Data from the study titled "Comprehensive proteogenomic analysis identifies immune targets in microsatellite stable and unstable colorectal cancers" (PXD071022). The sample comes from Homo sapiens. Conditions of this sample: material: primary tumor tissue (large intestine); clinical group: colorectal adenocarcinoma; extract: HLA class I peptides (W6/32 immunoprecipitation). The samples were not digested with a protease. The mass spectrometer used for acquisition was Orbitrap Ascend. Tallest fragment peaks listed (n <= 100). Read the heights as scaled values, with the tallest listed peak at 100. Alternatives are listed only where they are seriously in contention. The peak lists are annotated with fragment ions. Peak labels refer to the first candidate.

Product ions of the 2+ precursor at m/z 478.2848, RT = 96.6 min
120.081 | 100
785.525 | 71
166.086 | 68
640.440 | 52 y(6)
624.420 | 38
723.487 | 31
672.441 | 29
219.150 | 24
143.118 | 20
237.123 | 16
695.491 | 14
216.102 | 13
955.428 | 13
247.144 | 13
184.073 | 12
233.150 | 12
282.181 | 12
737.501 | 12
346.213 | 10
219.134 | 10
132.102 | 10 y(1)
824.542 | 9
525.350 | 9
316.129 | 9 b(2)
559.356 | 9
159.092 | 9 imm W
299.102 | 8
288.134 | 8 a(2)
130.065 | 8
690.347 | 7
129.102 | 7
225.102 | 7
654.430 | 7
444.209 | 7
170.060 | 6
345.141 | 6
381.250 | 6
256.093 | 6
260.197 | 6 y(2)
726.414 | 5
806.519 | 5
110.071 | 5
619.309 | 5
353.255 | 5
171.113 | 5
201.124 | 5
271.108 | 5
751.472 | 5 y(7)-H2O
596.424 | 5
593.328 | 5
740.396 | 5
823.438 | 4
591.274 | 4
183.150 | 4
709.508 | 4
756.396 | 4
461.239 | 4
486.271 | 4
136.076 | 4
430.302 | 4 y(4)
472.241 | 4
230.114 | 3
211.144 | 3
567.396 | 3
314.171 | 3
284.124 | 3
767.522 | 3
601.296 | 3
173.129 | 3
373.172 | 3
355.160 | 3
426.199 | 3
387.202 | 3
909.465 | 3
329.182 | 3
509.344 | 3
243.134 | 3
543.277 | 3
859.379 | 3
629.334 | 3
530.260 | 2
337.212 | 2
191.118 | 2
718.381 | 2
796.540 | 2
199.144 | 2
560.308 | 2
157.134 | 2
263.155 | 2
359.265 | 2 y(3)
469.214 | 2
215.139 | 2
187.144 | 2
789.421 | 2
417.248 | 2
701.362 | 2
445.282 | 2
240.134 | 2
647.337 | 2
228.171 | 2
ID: WEPLAVKL
Match confidence: 90%
Formula: C47H74N10O11; Theoretical neutral mass: 954.5539 Da; Intensity explained: 11%; Bonds covered: 5 of 7; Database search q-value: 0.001; Source protein: T-complex protein 1 subunit gamma (CCT3, P49368); Location: 496-503; Taxon: Homo sapiens; Order taken from the database: W1-E2, P3-L4
Probable second peptide in the scan: AVILRALSL (2+), giving b(2) at 171.11; y(2) at 219.13; y(5) at 559.36; b(6) at 624.42; y(6) at 672.44; b(7) at 737.50; y(7) at 785.53